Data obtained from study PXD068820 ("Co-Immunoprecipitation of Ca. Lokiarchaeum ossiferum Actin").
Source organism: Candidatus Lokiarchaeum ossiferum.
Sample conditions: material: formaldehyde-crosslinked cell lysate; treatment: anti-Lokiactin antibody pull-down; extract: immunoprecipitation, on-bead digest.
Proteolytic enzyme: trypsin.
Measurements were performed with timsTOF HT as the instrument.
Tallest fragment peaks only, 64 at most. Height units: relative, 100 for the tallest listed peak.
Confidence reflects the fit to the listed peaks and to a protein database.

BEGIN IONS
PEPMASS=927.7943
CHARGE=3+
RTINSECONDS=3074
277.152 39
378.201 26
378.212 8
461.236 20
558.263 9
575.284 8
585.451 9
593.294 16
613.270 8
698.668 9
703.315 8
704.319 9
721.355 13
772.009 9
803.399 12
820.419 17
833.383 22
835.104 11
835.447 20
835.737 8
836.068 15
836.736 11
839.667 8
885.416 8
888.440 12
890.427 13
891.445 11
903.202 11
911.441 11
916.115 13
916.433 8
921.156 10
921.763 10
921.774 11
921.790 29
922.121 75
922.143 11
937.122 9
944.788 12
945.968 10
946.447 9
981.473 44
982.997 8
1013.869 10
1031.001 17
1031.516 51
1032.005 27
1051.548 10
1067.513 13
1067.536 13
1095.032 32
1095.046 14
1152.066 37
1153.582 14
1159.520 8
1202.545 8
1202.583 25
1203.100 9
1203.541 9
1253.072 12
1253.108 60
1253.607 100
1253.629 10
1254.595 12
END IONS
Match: IYTTNGAVADYFSTYGVTDISNPRR [probable, 90%]
PTMs: none; Molecular formula: C123H185N33O41; Monoisotopic mass: 2780.3406 Da; Precursor error: +7.4 ppm; Intensity explained: 56%; Bond coverage: 8 of 24; Species: Candidatus Lokiarchaeum; Neutral mass: 2780.361 Da; Order not fixed by the main ion series: I1-Y2, G6-A7, Y11-R25
Labelled peaks:
277.152 b2
378.201 b3
461.236 b4-H2O
575.284 b5-H2O
593.294 b5
704.319 b7-NH3
721.355 b7
803.399 b8-NH3
820.419 b8
835.737 y23+++
836.068 y23+++ M+1
888.440 y15++
891.445 b9
921.790 precursor-H2O+++
922.121 precursor-NH3+++
945.968 y16++
981.473 y17++
1031.001 y18++
1095.032 y20++
1152.066 y21++
1202.583 y22++
1253.108 y23++
1253.607 y23++ M+1